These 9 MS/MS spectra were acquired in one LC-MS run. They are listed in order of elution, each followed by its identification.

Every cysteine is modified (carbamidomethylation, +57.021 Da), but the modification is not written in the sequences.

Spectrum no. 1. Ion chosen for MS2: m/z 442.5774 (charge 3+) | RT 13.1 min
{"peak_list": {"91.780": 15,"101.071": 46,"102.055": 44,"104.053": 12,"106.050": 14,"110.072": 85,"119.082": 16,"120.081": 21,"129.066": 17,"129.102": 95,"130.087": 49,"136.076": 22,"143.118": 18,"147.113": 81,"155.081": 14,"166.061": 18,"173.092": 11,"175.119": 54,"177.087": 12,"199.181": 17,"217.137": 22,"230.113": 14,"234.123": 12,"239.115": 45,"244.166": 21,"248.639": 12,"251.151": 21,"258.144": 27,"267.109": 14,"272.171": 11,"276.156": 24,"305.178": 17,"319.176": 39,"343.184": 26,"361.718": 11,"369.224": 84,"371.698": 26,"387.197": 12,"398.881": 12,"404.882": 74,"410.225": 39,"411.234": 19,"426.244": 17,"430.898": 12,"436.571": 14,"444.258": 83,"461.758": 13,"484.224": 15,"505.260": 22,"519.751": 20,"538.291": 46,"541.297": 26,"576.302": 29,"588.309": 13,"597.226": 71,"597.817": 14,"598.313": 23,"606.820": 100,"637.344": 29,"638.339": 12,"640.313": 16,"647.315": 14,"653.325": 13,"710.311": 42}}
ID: LHRTELATQEK - secure
Protein: Plectin (Plec, Q9QXS1); Observed mass: 1324.710 Da
Matched peaks: 606.820 [y(10)^2], 129.102 [y(1)-H2O], 110.072 [imm(H)], 147.113 [y(1)], 404.882 [y(10)^3], 130.087 [y(1)-NH3], 538.291 [y(9)^2], 101.071 [imm(Q)], 102.055 [imm(E)], 319.176 [b(5)^2], 576.302 [y(5)], 637.344 [b(5)], 258.144 [y(2)-H2O], 276.156 [y(2)], 598.313 [y(10)-NH3^2], 505.260 [y(4)], 251.151 [b(2)], 411.234 [b(7)^2], 597.817 [y(10)-H2O^2], 436.571 [p-H2O^3], 461.758 [b(8)^2], 387.197 [internal RTE]

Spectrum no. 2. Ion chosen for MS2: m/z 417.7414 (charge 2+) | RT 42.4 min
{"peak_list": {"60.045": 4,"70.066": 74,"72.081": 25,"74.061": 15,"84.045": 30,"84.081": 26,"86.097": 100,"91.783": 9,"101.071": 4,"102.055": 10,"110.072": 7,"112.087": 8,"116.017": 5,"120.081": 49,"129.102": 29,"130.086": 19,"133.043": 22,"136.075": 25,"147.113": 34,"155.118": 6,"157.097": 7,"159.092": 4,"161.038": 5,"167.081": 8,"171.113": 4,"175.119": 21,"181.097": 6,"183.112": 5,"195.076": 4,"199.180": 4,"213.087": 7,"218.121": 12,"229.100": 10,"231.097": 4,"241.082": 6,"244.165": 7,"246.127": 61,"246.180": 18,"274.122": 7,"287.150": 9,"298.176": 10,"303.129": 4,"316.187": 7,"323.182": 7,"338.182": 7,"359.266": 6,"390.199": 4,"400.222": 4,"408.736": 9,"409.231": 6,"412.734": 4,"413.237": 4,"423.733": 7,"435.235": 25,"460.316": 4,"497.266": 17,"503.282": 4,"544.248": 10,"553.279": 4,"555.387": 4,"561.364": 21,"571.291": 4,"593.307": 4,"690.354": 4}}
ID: CLTTIVK - secure
Protein: Annexin A1 (Anxa1, P10107); Observed mass: 833.468 Da
Matched peaks: 86.097 [imm(L/I)], 246.127 [a(2)], 147.113 [y(1)], 129.102 [y(1)-H2O], 84.081 [imm(K-NH3)], 72.081 [imm(V)], 133.043 [a(1)], 561.364 [y(5)], 130.086 [y(1)-NH3], 246.180 [y(2)], 74.061 [imm(T)], 298.176 [internal LTT-H2O], 408.736 [p-H2O^2], 274.122 [b(2)], 316.187 [internal LTT], 409.231 [p-NH3^2], 359.266 [y(3)], 571.291 [b(5)-H2O], 460.316 [y(4)]

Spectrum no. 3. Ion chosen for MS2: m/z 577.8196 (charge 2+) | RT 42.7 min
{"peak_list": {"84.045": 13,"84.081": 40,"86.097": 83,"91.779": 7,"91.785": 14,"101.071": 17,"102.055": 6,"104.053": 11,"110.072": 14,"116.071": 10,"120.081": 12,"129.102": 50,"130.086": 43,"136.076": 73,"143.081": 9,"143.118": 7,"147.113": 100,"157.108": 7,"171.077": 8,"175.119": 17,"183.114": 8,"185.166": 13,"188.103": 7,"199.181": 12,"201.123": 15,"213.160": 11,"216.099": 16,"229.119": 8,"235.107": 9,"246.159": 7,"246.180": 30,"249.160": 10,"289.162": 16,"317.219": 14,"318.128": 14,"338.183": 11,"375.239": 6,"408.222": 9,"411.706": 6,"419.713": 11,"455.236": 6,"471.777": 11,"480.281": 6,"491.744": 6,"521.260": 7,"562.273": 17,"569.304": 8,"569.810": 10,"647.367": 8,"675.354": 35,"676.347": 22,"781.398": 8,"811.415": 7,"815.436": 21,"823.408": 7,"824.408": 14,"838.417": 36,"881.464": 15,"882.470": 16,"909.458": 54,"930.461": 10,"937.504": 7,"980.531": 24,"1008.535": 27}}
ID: RQNYLYAVK - secure
Protein: NADH dehydrogenase [ubiquinone] 1 subunit C2 (Ndufc2, Q9CQ54); Observed mass: 1153.625 Da
Matched peaks: 147.113 [y(1)], 86.097 [imm(L/I)], 136.076 [imm(Y)], 909.458 [b(7)], 129.102 [y(1)-H2O], 130.086 [y(1)-NH3], 84.081 [imm(K-NH3)], 838.417 [b(6)], 675.354 [b(5)], 246.180 [y(2)], 1008.535 [b(8)], 980.531 [a(8)], 101.071 [imm(Q)], 562.273 [b(4)], 882.470 [a(7)+i], 881.464 [a(7)], 317.219 [y(3)], 84.045 [imm(Q-NH3)], 419.713 [b(6)^2], 338.183 [b(5)^2], 569.810 [p-NH3^2+i], 235.107 [internal YA], 647.367 [a(5)], 569.304 [p-NH3^2], 480.281 [y(4)], 455.236 [b(7)^2]

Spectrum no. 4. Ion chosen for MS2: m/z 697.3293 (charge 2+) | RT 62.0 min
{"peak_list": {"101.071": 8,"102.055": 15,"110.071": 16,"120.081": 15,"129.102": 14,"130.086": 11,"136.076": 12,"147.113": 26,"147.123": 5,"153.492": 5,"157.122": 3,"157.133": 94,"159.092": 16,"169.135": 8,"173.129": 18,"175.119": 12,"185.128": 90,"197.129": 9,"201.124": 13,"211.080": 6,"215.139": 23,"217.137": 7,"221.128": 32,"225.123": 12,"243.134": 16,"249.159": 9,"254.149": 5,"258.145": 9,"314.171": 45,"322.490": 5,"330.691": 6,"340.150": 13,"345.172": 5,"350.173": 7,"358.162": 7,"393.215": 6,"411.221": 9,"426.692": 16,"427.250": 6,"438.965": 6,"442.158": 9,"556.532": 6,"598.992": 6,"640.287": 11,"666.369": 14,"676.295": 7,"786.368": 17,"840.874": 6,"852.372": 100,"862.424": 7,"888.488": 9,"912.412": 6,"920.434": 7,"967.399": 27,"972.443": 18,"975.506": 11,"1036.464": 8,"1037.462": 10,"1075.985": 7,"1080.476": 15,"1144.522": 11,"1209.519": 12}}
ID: ALELDPDNDTYK - secure
Protein: Small glutamine-rich tetratricopeptide repeat-containing protein alpha (Sgta, Q8BJU0); Observed mass: 1392.644 Da
Matched peaks: 852.372 [y(7)], 157.133 [a(2)], 185.128 [b(2)], 314.171 [b(3)], 967.399 [y(8)], 147.113 [y(1)], 215.139 [internal LE-CO], 243.134 [internal LE], 426.692 [y(7)^2], 1080.476 [y(9)], 102.055 [imm(E)], 129.102 [y(1)-H2O], 340.150 [internal ELD-H2O], 136.076 [imm(Y)], 225.123 [internal LE-H2O], 1209.519 [y(10)], 130.086 [y(1)-NH3], 640.287 [y(5)], 442.158 [internal DPDN], 411.221 [y(3)], 358.162 [internal ELD], 393.215 [y(3)-H2O], 427.250 [b(4)]

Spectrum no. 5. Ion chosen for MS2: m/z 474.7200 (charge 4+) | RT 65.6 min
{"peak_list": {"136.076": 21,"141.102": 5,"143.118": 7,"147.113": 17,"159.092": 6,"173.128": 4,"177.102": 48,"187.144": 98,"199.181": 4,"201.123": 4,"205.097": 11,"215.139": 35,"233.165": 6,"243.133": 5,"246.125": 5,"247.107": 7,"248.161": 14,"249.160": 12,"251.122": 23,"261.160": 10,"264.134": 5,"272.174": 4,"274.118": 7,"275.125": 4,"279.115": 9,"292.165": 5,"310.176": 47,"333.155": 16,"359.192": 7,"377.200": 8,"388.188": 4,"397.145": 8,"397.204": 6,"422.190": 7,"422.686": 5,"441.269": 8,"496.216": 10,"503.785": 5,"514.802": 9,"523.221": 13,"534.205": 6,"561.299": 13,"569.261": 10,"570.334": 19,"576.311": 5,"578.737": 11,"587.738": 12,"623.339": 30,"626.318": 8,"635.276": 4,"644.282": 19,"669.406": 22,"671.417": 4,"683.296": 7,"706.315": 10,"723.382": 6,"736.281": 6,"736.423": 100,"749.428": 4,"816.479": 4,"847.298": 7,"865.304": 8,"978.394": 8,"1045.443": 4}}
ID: GFQYILESDHHSGDYK - secure
Protein: Beta-crystallin A4 (Cryba4, Q9JJV0); Observed mass: 1894.851 Da
Matched peaks: 177.102 [a(2)], 310.176 [y(2)], 136.076 [imm(Y)], 644.282 [y(11)^2], 147.113 [y(1)], 333.155 [b(3)], 523.221 [y(9)^2], 587.738 [y(10)^2], 205.097 [b(2)], 578.737 [y(10)-H2O^2], 706.315 [y(6)], 569.261 [y(5)], 496.216 [b(4)], 397.145 [internal HSGD], 422.190 [y(7)^2], 292.165 [y(2)-H2O], 635.276 [y(11)-H2O^2], 1045.443 [y(9)]

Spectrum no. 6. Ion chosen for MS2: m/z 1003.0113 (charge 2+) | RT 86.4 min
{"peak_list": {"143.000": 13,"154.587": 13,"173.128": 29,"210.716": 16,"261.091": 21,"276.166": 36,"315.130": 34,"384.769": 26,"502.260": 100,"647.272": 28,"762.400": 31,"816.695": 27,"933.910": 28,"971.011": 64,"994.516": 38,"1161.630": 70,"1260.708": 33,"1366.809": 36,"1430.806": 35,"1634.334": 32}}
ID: EANMEGIVTIM[+15.9949]GLKPETR - probable
Protein: Neural cell adhesion molecule 1 (Ncam1, P13595); Observed mass: 2004.008 Da
Matched peaks: 502.260 [y(4)], 1161.630 [y(10)], 971.011 [p-CH4SO^2], 1366.809 [y(13)-CH4SO], 276.166 [y(2)], 1430.806 [y(13)], 315.130 [b(3)], 1260.708 [y(11)], 261.091 [internal ME]

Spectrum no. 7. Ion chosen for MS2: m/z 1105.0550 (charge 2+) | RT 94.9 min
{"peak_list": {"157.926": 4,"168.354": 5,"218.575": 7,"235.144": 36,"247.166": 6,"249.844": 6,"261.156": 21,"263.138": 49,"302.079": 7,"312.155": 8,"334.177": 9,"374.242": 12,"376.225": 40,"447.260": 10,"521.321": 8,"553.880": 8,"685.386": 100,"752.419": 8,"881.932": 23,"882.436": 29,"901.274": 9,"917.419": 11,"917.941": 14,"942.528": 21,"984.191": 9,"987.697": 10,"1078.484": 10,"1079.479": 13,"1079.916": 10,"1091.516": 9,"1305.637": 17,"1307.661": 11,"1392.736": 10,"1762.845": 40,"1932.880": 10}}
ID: VYLAPDGTSAEYGSIPVDINK - probable
Observed mass: 2208.095 Da
Matched peaks: 685.386 [y(6)], 263.138 [b(2)], 1762.845 [y(17)], 376.225 [b(3)], 235.144 [a(2)], 882.436 [y(17)^2+i], 881.932 [y(17)^2], 261.156 [y(2)], 942.528 [y(9)], 374.242 [y(3)], 447.260 [b(4)], 312.155 [internal PVD]

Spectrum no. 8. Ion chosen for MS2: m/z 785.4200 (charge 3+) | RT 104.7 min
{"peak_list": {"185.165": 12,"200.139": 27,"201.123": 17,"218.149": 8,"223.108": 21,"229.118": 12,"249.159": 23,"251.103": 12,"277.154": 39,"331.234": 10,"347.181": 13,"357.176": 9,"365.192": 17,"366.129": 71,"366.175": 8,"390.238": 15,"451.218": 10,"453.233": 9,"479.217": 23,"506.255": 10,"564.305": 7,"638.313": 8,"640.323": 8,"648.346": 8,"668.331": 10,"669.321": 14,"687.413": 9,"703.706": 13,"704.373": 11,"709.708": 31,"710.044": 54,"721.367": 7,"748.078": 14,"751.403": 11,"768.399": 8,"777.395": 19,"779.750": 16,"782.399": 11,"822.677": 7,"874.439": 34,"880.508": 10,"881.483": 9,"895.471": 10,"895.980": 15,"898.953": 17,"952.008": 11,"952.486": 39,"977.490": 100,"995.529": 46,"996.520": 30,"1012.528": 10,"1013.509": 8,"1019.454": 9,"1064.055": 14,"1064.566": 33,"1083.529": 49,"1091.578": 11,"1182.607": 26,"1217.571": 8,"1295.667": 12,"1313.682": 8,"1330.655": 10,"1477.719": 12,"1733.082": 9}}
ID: NIHSLTAQEREQFLGALDLAK - probable
Protein: L-dopachrome tautomerase (Dct, P29812); Observed mass: 2353.238 Da
Matched peaks: 710.044 [y(19)^3+i], 995.529 [y(18)^2], 1064.566 [y(19)^2+i], 709.708 [y(19)^3], 200.139 [a(2)], 201.123 [y(2)-NH3], 365.192 [b(3)], 779.750 [p-NH3^3], 895.980 [y(16)^2+i], 1064.055 [y(19)^2], 347.181 [b(3)-H2O], 952.008 [y(17)^2], 331.234 [y(3)], 895.471 [y(16)^2], 640.323 [b(11)^2], 648.346 [b(6)-H2O], 218.149 [y(2)]

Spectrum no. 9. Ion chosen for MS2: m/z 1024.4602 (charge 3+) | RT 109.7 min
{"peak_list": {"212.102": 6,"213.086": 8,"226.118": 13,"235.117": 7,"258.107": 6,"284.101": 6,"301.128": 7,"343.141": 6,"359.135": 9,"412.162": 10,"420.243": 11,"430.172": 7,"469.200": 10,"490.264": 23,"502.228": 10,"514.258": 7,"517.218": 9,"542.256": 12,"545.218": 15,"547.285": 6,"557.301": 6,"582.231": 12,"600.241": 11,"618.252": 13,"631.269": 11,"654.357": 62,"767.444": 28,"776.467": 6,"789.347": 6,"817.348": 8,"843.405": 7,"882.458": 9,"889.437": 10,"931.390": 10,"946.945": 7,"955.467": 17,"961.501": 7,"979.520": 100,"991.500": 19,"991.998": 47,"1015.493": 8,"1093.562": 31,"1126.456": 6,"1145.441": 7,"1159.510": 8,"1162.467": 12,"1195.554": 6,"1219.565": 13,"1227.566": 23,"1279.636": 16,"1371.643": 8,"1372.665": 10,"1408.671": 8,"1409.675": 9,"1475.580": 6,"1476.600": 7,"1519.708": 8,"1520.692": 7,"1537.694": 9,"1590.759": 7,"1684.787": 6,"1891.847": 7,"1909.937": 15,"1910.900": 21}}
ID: STSGPGMPM[+15.9949]NWPQFEEWNPDLPHTTAK - probable
Protein: Protein kinase C and casein kinase substrate in neurons protein 1 (Pacsin1, Q61644); Observed mass: 3070.359 Da
Matched peaks: 979.520 [y(9)], 654.357 [y(6)], 1093.562 [y(10)], 767.444 [y(7)], 490.264 [y(9)^2], 1227.566 [y(20)^2], 955.467 [y(16)^2], 1279.636 [y(11)], 1909.937 [y(16)], 545.218 [internal PM[+15.9949]NW], 618.252 [b(7)], 226.118 [internal PQ], 1162.467 [b(11)], 420.243 [y(4)], 631.269 [internal PQFEE], 600.241 [b(7)-H2O], 469.200 [b(6)-H2O], 502.228 [internal PQFE], 412.162 [internal EWN-H2O], 359.135 [internal PM[+15.9949]N], 882.458 [y(8)], 1409.675 [y(12)+i], 1519.708 [y(13)-H2O], 1408.671 [y(12)], 213.086 [internal PD], 817.348 [internal PQFEEW], 961.501 [y(9)-H2O], 235.117 [internal PH], 301.128 [internal NW], 946.945 [y(16)-NH3^2], 1145.441 [b(11)-NH3], 430.172 [internal EWN], 1520.692 [y(13)-NH3], 343.141 [internal GPGM], 547.285 [y(10)^2], 557.301 [y(5)], 212.102 [internal NP], 1684.787 [y(14)], 258.107 [b(3)-H2O]

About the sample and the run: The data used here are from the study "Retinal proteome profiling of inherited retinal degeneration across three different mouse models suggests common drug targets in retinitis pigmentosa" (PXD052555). Sample organism: Mus musculus. Frozen retinas ground in liquid nitrogen, lysed in SDC buffer, reduced with TCEP, alkylated with chloroacetamide, digested with Lys-C and trypsin, desalted on C18; label-free DDA LC-MS/MS on Q Exactive, MaxQuant/MaxLFQ quantification. Recorded for this sample: material: retina; genotype: Pde6b rd10 homozygous; health: retinitis pigmentosa model; time: postnatal day 38; setting: dark rearing to postnatal day 28, then cyclic light rearing for 9 days; sex: male. For digestion, trypsin was used. Peptides were fragmented with HCD and the spectra were recorded on Q Exactive.